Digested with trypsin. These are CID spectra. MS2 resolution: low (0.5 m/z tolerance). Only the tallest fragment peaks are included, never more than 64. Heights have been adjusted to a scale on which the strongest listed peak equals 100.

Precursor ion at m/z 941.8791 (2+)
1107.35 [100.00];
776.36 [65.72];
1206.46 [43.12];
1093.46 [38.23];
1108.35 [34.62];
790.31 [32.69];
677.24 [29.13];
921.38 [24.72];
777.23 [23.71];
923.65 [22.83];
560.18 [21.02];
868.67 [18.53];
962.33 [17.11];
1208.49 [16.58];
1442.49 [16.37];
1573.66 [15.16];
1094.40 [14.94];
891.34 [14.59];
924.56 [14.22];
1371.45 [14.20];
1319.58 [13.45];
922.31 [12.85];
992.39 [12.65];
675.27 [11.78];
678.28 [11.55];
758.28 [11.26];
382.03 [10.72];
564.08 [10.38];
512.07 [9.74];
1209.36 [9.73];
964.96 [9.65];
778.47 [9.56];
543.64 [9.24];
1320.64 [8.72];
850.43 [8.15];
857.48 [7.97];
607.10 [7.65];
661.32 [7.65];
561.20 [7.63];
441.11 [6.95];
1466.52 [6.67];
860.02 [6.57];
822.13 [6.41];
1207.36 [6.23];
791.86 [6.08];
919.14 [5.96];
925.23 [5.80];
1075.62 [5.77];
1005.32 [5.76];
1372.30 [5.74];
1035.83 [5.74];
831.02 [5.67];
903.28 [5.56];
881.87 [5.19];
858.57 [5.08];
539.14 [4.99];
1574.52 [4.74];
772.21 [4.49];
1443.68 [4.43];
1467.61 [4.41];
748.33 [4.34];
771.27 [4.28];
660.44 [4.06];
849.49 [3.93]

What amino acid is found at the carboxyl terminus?
The residue is phenylalanine (F).

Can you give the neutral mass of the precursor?
1881.744 Da, i.e. (m/z − 1.00728) × 2.

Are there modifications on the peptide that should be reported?
Nope.

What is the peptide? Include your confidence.
DDADFLVDAMDYAMSGF [confident]

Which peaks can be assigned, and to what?
441.11: y4, 512.07: y5, 564.08: b5, 675.27: y6, 677.24: b6, 678.28: b6 isotope, 748.33: a7, 758.28: b7-H2O, 772.21: y7-H2O, 776.36: b7, 777.23: b7 isotope, 790.31: y7, 891.34: b8, 903.28: y8-H2O, 921.38: y8, 922.31: y8 isotope, 962.33: b9, 992.39: y9, 1093.46: b10, 1094.40: b10 isotope, 1107.35: y10, 1108.35: y10 isotope, 1206.46: y11, 1207.36: y11 isotope, 1208.49: b11, 1209.36: b11 isotope, 1319.58: y12, 1320.64: y12 isotope, 1371.45: b12, 1372.30: b12 isotope, 1442.49: b13, 1443.68: b13 isotope, 1466.52: y13, 1467.61: y13 isotope, 1573.66: b14, 1574.52: b14 isotope

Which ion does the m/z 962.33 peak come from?
m/z 962.33 is assigned as b9, that is, the first 9 residues (DDADFLVDA), charge 1+.

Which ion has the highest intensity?
mz=1107.35; ion=y10; description=the last 10 residues (DAMDYAMSGF), charge 1+

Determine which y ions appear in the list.
y4, y5, y6, y7, y8, y9, y10, y11, y12 and y13.